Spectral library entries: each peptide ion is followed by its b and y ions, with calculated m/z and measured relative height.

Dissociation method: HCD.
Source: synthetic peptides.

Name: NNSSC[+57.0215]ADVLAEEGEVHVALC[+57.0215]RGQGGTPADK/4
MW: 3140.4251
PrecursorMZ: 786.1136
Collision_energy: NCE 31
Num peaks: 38
147.113 23 y1
229.093 80 b2
262.140 15 y2
316.125 25 b3
403.157 8 b4
430.230 47 y4
573.770 7 y11²⁺
617.976 7 y18³⁺
630.312 6 y12²⁺
660.990 9 y19³⁺
665.830 25 y13²⁺
704.004 15 y20³⁺
715.364 23 y14²⁺
727.683 41 y21³⁺
749.252 8 b7
765.378 40 y22³⁺
773.379 8 y8
783.894 41 y15²⁺
798.401 7 y23³⁺
830.400 8 y9
833.428 40 y16²⁺
836.743 10 y24³⁺
860.422 11 y25³⁺
897.949 8 y17²⁺
926.460 57 y18²⁺
986.501 7 y10
990.981 49 y19²⁺
1055.503 48 y20²⁺
1091.021 100 y21²⁺
1146.532 7 y11
1147.563 71 y22²⁺
1197.098 10 y23²⁺
1254.611 16 y24²⁺
1259.616 7 y12
1290.130 9 y25²⁺
1330.653 21 y13
1429.722 5 y14
1566.781 12 y15

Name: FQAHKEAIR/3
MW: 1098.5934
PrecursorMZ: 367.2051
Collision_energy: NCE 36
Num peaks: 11
175.119 42 y1
276.134 4 b2
288.203 7 y2
308.692 2 y5²⁺
359.240 39 y3
377.222 30 y6²⁺
412.741 4 y7²⁺
488.283 77 y4
616.378 100 y5
753.437 22 y6
824.474 2 y7

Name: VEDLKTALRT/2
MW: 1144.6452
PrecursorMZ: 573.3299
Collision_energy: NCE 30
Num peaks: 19
120.066 27 y1
229.118 38 b2
276.167 5 y2
344.145 91 b3
345.219 13 y6²⁺
389.251 7 y3
401.761 27 y7²⁺
457.229 14 b4
459.274 67 y8²⁺
460.288 25 y4
513.801 25 b9²⁺
523.796 58 y9²⁺
561.336 100 y5
585.324 3 b5
686.372 5 b6
689.430 70 y6
802.515 23 y7
917.541 47 y8
1046.584 8 y9

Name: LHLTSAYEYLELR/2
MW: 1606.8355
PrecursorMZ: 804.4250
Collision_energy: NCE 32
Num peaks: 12
175.119 14 y1
251.150 100 b2
288.203 12 y2
364.234 34 b3
693.393 10 y5
747.883 10 y12²⁺
822.436 7 y6
985.499 9 y7
1056.536 10 y8
1143.568 18 y9
1244.616 55 y10
1357.700 57 y11

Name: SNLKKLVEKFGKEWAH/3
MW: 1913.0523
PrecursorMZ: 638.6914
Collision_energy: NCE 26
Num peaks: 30
156.077 100 y1
202.082 28 b2
227.114 8 y2
315.166 7 b3
364.180 2 y6²⁺
413.193 5 y3
437.714 9 y7²⁺
501.761 9 y8²⁺
520.827 28 b9²⁺
542.236 5 y4
566.283 5 y9²⁺
571.356 4 b5
594.361 18 b10²⁺
615.817 4 y10²⁺
622.872 4 b11²⁺
670.331 2 y5
672.359 9 y11²⁺
684.440 2 b6
686.919 3 b12²⁺
727.352 18 y6
736.406 19 y12²⁺
751.440 4 b13²⁺
783.509 5 b7
800.454 13 y13²⁺
844.480 5 b14²⁺
856.996 10 y14²⁺
874.421 18 y7
879.999 34 b15²⁺
912.551 6 b8
1002.516 5 y8

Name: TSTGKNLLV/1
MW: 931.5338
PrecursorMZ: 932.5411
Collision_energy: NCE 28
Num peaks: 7
475.251 24 b5
586.392 8 y5
589.294 34 b6
643.414 8 y6
702.378 92 b7
744.461 11 y7
815.462 100 b8

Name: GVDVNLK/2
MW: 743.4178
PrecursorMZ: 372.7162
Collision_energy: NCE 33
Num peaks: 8
147.113 31 y1
157.097 27 b2
260.197 42 y2
272.124 5 b3
371.193 3 b4
374.240 43 y3
473.308 25 y4
588.335 100 y5

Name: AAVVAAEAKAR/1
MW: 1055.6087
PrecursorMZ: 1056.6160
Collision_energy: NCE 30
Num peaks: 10
175.119 47 y1
242.150 21 b3
341.218 28 b4
374.251 11 y3
412.255 34 b5
445.288 100 y4
483.293 28 b6
612.335 38 b7
683.372 27 b8
882.504 72 b10

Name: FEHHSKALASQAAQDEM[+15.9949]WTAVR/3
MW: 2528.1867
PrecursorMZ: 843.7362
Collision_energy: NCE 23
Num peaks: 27
175.119 33 y1
274.187 11 y2
345.224 22 y3
446.272 33 y4
576.261 11 y9²⁺
618.810 44 b11²⁺
632.352 22 y5
647.298 22 y11²⁺
654.328 89 b12²⁺
689.847 100 b13²⁺
753.876 56 b14²⁺
779.387 22 y6
790.362 22 y14²⁺
811.390 33 b15²⁺
837.400 22 b7
908.429 33 y7
949.429 11 b17²⁺
950.484 22 b8
989.986 22 y18²⁺
1021.521 22 b9
1023.456 67 y8
1058.516 22 y19²⁺
1092.992 22 b19²⁺
1151.515 67 y9
1178.045 22 b21²⁺
1222.552 67 y10
1293.589 33 y11